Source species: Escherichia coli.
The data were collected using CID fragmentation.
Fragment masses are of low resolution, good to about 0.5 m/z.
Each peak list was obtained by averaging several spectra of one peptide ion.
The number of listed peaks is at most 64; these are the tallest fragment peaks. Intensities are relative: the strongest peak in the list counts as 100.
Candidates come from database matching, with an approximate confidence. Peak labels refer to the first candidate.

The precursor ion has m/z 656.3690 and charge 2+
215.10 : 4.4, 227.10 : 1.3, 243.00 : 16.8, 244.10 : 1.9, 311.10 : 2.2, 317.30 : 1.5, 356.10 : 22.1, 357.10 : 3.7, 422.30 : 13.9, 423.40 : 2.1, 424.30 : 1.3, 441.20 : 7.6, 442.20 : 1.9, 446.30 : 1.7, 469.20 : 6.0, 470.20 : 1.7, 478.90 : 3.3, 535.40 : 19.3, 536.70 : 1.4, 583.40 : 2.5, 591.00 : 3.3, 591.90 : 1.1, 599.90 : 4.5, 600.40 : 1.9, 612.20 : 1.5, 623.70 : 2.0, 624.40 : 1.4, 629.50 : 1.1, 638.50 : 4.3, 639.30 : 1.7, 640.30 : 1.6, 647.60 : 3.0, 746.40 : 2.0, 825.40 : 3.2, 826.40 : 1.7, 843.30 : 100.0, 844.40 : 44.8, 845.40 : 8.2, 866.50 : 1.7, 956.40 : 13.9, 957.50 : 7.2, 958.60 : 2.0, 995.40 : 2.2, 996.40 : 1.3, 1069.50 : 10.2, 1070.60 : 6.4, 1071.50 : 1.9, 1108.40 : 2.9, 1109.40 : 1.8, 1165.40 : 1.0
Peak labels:
746.40	y6
843.30	y7 +P
422.30	y7(2+)
956.40	y8 +L
478.90	y8(2+)
1069.50	y9 +L
535.40	y9(2+)
599.90	y10(2+) +E
243.00	b2 +IE
356.10	b3 +L
469.20	b4 +L
995.40	b8
1108.40	b9 +L
825.40	y7-H2O
215.10	a2
441.20	a4
357.10	b3+i
470.20	b4+i
844.40	y7+i
957.50	y8+i
996.40	b8+i
1070.60	y9+i
1109.40	b9+i
What it could be:
1. IELLPYHELGK | 99%
Modifications: none
Molecular formula: C62H98N14O17
Bonds covered: 7 of 10
Protein's organism: Escherichia coli
Order not fixed by the main ion series: Y6-E8, G10-K11